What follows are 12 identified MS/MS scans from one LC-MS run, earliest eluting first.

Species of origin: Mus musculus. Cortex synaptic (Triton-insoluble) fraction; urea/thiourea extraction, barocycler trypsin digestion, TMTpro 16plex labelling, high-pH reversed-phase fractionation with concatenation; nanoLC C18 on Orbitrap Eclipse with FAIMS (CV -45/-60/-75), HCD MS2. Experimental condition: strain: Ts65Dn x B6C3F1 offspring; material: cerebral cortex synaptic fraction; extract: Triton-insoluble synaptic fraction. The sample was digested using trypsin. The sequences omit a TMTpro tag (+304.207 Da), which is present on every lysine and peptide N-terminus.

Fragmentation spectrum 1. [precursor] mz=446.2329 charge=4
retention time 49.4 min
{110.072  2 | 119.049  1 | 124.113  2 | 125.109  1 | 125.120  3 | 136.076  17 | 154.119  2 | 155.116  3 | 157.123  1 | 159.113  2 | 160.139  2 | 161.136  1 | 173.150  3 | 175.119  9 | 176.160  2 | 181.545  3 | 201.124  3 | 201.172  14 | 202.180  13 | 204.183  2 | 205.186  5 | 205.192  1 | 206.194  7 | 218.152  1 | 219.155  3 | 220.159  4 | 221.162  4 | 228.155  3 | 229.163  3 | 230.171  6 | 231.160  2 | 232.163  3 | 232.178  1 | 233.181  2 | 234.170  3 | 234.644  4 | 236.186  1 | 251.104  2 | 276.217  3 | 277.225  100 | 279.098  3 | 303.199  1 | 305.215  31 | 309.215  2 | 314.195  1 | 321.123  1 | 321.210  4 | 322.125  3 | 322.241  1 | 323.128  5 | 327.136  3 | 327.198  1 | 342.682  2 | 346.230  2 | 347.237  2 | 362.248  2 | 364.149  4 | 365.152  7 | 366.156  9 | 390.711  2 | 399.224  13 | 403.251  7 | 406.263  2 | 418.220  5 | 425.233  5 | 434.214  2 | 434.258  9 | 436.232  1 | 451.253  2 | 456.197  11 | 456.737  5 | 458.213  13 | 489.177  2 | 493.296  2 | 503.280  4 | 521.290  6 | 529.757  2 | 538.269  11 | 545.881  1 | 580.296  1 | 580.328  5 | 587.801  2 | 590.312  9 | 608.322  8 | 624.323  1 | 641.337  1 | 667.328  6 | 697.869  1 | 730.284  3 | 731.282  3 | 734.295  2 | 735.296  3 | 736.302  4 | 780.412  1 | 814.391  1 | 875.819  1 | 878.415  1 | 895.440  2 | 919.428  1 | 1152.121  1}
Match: ESSVYDISEHRR - very strong
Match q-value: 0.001
Taxon: Mus musculus
What each peak is:
305.22 → tag ion
136.08 → imm. Y
399.22 → y6^2
538.27 → y8^2
434.26 → b1
590.31 → b3-H2O
175.12 → y1
608.32 → b3
667.33 → y5-NH3
521.29 → b2
580.33 → a3
456.74 → y7^2
234.64 → y3^2
503.28 → b2-H2O
451.25 → y3-NH3
406.26 → a1
110.07 → imm. H
342.68 → y5^2
390.71 → y6-NH3^2
493.30 → a2
587.80 → y9^2
895.44 → y7-NH3
529.76 → y8-NH3^2
580.30 → y4-NH3
780.41 → y6-NH3
314.20 → y2-NH3

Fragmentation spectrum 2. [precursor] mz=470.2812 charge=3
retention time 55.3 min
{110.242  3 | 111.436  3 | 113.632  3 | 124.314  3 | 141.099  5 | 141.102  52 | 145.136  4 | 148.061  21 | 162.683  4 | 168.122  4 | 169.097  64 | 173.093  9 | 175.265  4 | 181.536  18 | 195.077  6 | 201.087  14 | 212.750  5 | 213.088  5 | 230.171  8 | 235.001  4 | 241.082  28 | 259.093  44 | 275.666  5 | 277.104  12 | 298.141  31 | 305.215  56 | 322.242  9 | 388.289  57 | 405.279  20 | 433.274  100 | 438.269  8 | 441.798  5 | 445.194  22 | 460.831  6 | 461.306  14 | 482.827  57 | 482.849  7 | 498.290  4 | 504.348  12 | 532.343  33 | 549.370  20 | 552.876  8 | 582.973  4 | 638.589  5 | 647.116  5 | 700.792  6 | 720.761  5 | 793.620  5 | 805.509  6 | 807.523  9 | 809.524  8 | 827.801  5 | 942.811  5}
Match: QVKPAEE - strong
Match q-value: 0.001
Taxon: Mus musculus
What each peak is:
433.27 → b1
482.83 → b3^2
305.22 → tag ion
259.09 → y2-H2O
532.34 → b2
298.14 → int. PAE
445.19 → y4
148.06 → y1
405.28 → a1
504.35 → a2
277.10 → y2

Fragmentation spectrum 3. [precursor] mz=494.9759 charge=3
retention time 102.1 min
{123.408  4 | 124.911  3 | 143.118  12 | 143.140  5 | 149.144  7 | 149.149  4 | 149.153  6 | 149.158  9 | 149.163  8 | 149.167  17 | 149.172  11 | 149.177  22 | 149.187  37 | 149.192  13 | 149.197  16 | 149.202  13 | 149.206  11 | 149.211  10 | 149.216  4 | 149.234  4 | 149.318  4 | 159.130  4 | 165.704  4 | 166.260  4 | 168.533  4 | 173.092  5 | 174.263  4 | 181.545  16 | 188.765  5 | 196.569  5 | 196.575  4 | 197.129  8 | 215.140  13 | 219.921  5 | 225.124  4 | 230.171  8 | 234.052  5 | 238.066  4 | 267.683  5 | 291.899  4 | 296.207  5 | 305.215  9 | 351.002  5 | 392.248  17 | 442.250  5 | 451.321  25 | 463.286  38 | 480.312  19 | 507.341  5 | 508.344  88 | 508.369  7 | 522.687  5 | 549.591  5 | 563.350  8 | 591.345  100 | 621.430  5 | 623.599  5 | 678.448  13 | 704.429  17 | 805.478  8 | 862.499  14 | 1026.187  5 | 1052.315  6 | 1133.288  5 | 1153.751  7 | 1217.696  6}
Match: SAQLTGLGK - very strong
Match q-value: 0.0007
Taxon: Mus musculus
What each peak is:
591.35 → b3
508.34 → y2
463.29 → b2
451.32 → y1
392.25 → b1
704.43 → b4
862.50 → b6
215.14 → int. LT
678.45 → y4
305.22 → tag ion
563.35 → a3
805.48 → b5
197.13 → int. LT-H2O
621.43 → y3

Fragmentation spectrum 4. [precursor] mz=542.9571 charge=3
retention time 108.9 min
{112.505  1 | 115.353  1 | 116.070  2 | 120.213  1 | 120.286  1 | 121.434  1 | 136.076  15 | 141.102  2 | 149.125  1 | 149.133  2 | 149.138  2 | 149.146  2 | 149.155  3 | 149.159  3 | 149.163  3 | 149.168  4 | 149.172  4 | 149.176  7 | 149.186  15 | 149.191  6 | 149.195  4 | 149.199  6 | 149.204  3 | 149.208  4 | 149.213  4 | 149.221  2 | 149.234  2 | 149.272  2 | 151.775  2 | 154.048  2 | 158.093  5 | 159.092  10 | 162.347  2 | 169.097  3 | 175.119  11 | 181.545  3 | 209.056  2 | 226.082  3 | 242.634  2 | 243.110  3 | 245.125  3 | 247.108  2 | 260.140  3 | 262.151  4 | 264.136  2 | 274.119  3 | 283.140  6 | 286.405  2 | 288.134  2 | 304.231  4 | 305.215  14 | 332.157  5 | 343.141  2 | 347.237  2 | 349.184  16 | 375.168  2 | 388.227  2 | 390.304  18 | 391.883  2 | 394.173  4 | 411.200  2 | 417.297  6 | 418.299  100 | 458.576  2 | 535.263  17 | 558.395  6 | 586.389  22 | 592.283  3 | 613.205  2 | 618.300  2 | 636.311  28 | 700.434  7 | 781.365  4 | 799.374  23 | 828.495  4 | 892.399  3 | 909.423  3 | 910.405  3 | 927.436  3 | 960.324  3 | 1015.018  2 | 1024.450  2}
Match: LPANQYTWSSR - very strong
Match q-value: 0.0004
Taxon: Mus musculus
What each peak is:
418.30 → b1
636.31 → y5
799.37 → y6
586.39 → b3
390.30 → a1
535.26 → y4
349.18 → y3
136.08 → imm. Y
305.22 → tag ion
175.12 → y1
159.09 → imm. W
700.43 → b4
283.14 → int. PAN
558.40 → a3
158.09 → y1-NH3
332.16 → y3-NH3
781.37 → y6-H2O
828.50 → b5
262.15 → y2
927.44 → y7
169.10 → int. PA
910.41 → y7-NH3
245.13 → y2-NH3
274.12 → int. WS
260.14 → int. TW-CO
243.11 → int. NQ
909.42 → y7-H2O
375.17 → int. TWS
141.10 → int. PA-CO
1024.45 → y8-NH3
618.30 → y5-H2O
288.13 → int. TW
411.20 → int. PANQ

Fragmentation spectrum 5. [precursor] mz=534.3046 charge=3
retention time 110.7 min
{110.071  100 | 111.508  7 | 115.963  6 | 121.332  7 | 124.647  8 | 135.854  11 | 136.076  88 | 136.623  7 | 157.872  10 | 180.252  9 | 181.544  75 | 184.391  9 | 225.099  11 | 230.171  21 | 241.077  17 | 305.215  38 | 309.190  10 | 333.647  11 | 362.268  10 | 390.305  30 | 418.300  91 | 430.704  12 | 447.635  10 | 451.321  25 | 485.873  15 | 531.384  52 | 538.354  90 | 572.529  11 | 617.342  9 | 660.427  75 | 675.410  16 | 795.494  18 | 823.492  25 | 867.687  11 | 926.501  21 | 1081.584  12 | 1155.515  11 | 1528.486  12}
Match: LIEYCHSK - very strong
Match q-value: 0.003
Taxon: Mus musculus
What each peak is:
110.07 → imm. H
418.30 → b1
538.35 → y2
136.08 → imm. Y
660.43 → b3
531.38 → b2
305.22 → tag ion
390.31 → a1
451.32 → y1
823.49 → b4
926.50 → b5
795.49 → a4
241.08 → int. CH
675.41 → y3
225.10 → int. HS

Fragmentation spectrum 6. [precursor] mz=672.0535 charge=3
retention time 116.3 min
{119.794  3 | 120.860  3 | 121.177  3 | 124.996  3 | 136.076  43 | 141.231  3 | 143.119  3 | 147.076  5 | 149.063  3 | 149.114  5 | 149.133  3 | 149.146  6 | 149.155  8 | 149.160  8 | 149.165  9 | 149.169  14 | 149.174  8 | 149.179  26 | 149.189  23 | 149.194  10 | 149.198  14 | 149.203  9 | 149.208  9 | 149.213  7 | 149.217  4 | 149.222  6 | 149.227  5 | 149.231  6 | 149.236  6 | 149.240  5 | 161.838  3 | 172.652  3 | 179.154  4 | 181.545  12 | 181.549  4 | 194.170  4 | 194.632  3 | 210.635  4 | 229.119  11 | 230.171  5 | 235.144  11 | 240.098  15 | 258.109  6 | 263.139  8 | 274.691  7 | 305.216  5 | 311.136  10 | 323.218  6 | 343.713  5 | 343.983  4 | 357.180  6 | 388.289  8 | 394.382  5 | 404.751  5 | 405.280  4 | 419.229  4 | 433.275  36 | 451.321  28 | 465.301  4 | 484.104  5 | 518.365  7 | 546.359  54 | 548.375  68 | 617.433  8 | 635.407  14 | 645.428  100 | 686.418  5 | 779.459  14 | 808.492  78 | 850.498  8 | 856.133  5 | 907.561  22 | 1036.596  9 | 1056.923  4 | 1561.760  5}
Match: QLVYVEQAGSSPK - very strong
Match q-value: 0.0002
Taxon: Mus musculus
What each peak is:
645.43 → b3
808.49 → b4
548.38 → y2
546.36 → b2
136.08 → imm. Y
433.28 → b1
451.32 → y1
907.56 → b5
240.10 → int. EQ-H2O
779.46 → y5
635.41 → y3
229.12 → int. VE
235.14 → int. VY-CO
1036.60 → b6
850.50 → y6
263.14 → int. VY
617.43 → a3
274.69 → y2^2
518.37 → a2
258.11 → int. EQ
357.18 → int. VEQ
305.22 → tag ion
405.28 → a1

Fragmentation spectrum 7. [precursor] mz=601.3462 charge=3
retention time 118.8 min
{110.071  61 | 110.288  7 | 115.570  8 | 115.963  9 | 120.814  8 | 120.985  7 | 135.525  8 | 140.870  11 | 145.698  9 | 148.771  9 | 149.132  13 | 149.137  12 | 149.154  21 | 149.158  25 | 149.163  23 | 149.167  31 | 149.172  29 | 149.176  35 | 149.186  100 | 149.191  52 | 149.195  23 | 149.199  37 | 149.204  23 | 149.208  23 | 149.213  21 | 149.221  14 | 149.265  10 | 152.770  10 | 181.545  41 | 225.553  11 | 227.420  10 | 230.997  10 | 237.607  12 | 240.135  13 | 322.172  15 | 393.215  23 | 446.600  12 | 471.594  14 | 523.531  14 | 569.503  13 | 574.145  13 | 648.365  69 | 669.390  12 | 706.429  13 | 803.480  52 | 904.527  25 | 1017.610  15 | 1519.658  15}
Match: AGSQHLTPAALLYR - strong
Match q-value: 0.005
Taxon: Mus musculus
What each peak is:
648.37 → b4
110.07 → imm. H
803.48 → y7
904.53 → y8
393.22 → b5^2
1017.61 → y9
240.14 → int. PAA
706.43 → y6

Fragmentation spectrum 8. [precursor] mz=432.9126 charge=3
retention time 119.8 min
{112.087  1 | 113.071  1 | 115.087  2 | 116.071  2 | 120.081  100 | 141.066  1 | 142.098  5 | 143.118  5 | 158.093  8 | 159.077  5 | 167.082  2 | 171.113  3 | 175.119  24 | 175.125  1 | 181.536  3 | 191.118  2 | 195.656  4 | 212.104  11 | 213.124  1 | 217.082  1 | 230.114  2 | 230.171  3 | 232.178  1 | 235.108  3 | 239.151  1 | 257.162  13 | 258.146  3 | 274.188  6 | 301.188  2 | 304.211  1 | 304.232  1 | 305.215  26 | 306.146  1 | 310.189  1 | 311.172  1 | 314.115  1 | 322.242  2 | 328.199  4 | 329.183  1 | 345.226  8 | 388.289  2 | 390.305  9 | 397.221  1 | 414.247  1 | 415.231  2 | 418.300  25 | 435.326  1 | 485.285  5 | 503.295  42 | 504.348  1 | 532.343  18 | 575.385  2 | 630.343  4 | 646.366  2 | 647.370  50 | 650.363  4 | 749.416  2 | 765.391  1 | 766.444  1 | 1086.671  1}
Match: LNDFASAVR - very strong
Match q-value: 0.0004
Taxon: Mus musculus
What each peak is:
120.08 → imm. F
647.37 → b3
503.30 → y5
305.22 → tag ion
418.30 → b1
175.12 → y1
532.34 → b2
257.16 → y2-NH3
212.10 → int. ASA-H2O
390.31 → a1
345.23 → y3
158.09 → y1-NH3
274.19 → y2
485.29 → y5-H2O
159.08 → int. AS
143.12 → int. AV-CO
630.34 → b3-NH3
650.36 → y6
328.20 → y3-NH3
258.15 → int. SAV
171.11 → int. AV
415.23 → y4-NH3
230.11 → int. ASA
504.35 → a2
329.18 → int. ASAV
141.07 → int. AS-H2O
414.25 → y4-H2O
765.39 → y7
112.09 → imm. R-NH3
306.15 → int. FAS

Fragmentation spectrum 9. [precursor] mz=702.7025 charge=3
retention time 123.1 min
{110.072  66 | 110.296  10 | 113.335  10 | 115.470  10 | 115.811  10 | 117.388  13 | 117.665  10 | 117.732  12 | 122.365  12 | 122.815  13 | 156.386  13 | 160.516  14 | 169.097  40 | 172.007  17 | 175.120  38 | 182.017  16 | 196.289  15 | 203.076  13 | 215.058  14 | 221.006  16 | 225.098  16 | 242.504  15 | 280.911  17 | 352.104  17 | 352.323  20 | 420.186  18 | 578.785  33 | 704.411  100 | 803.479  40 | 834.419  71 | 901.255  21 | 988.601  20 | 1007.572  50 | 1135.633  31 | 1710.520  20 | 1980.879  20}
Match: VEADDHQGFVPAVYVR - strong
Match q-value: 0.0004
Taxon: Mus musculus
What each peak is:
704.41 → y6
834.42 → b5
110.07 → imm. H
1007.57 → y9
169.10 → int. PA
803.48 → y7
175.12 → y1
578.79 → b8^2
1135.63 → y10

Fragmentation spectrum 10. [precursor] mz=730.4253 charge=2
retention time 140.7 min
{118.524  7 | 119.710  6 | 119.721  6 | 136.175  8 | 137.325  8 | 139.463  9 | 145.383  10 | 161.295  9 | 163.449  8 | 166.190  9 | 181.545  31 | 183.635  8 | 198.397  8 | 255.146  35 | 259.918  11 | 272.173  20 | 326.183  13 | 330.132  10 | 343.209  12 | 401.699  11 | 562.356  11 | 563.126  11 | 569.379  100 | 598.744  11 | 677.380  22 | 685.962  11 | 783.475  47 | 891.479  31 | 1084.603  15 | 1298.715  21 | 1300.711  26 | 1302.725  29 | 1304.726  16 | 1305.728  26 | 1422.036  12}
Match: ASVDVDLLAPR - very strong
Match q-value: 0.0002
Taxon: Mus musculus
What each peak is:
569.38 → y5
783.48 → y7
255.15 → y2-NH3
891.48 → b6
677.38 → b4
272.17 → y2
1084.60 → y10
326.18 → y3-NH3
343.21 → y3
562.36 → b3
330.13 → int. DVD

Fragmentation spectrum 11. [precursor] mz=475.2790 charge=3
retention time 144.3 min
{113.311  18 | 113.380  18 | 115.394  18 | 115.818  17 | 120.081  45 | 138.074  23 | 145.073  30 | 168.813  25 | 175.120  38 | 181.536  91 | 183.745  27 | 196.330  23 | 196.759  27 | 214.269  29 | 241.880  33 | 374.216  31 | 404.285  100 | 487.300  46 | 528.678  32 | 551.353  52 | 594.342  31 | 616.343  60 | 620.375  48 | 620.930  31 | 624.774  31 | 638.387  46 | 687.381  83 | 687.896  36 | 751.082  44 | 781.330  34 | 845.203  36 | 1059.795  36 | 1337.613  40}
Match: VFSVAELQAR - very strong
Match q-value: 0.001
Taxon: Mus musculus
What each peak is:
404.29 → b1
687.38 → y6
616.34 → y5
551.35 → b2
620.38 → b3-H2O
487.30 → y4
638.39 → b3
120.08 → imm. F
175.12 → y1
374.22 → y3

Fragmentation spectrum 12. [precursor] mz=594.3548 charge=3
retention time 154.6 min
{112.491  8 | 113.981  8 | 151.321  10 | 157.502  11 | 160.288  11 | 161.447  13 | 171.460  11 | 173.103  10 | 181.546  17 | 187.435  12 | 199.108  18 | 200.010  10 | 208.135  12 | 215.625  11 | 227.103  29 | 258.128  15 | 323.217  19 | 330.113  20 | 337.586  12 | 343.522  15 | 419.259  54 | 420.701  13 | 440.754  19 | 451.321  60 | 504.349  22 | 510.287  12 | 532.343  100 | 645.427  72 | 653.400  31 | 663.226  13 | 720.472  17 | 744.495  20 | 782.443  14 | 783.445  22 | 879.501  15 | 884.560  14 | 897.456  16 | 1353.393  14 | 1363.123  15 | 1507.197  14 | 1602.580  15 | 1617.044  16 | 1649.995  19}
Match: NILVASPECVK - very strong
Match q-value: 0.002
Taxon: Mus musculus
What each peak is:
532.34 → b2
645.43 → b3
451.32 → y1
419.26 → b1
653.40 → y3
227.10 → int. PE
504.35 → a2
330.11 → int. PEC
744.50 → b4
199.11 → int. PE-CO
879.50 → y5
884.56 → b6-H2O
782.44 → y4